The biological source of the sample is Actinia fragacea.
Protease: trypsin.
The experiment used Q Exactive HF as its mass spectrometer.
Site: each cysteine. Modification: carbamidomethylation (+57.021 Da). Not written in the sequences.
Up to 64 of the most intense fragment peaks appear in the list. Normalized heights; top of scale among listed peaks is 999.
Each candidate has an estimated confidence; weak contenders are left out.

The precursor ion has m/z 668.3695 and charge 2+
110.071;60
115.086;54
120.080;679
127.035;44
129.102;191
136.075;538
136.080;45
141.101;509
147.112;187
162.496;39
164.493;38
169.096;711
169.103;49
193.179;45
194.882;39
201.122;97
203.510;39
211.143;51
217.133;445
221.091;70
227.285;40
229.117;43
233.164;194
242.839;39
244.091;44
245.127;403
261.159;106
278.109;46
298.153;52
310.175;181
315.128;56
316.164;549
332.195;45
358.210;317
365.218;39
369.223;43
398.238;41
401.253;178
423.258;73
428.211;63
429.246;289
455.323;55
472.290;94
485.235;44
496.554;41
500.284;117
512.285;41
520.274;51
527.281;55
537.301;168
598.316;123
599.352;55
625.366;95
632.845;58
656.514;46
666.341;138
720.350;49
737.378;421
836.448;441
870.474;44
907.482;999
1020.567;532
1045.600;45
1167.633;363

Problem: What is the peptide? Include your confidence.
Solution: {"APFLAVAENLYK": "99%"}

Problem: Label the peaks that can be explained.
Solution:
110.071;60 unknown
115.086;54 unknown
120.080;679 F immonium
127.035;44 unknown
129.102;191 y1-18
136.075;538 Y immonium
136.080;45 unknown
141.101;509 a2
147.112;187 y1
162.496;39 unknown
164.493;38 unknown
169.096;711 b2
169.103;49 unknown
193.179;45 unknown
194.882;39 unknown
201.122;97 unknown
203.510;39 unknown
211.143;51 unknown
217.133;445 int(PF-28)
221.091;70 unknown
227.285;40 unknown
229.117;43 unknown
233.164;194 int(FL-28)
242.839;39 unknown
244.091;44 int(EN)
245.127;403 int(PF)
261.159;106 int(FL)
278.109;46 unknown
298.153;52 b3-18
310.175;181 y2
315.128;56 int(AEN)
316.164;549 b3
332.195;45 int(FLA)
358.210;317 int(PFL)
365.218;39 unknown
369.223;43 unknown
398.238;41 unknown
401.253;178 a4
423.258;73 y3
428.211;63 int(AENL)
429.246;289 b4
455.323;55 unknown
472.290;94 a5
485.235;44 unknown
496.554;41 unknown
500.284;117 b5
512.285;41 unknown
520.274;51 y4-17
527.281;55 unknown
537.301;168 y4
598.316;123 unknown
599.352;55 b6
625.366;95 unknown
632.845;58 y11(2+)
656.514;46 unknown
666.341;138 y5
720.350;49 y6-17
737.378;421 y6
836.448;441 y7
870.474;44 unknown
907.482;999 y8
1020.567;532 y9
1045.600;45 unknown
1167.633;363 y10

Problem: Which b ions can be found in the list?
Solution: b2, b3, b4, b5 and b6.

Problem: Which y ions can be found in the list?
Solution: y1, y2, y3, y4, y5, y6, y7, y8, y9, y10 and y11.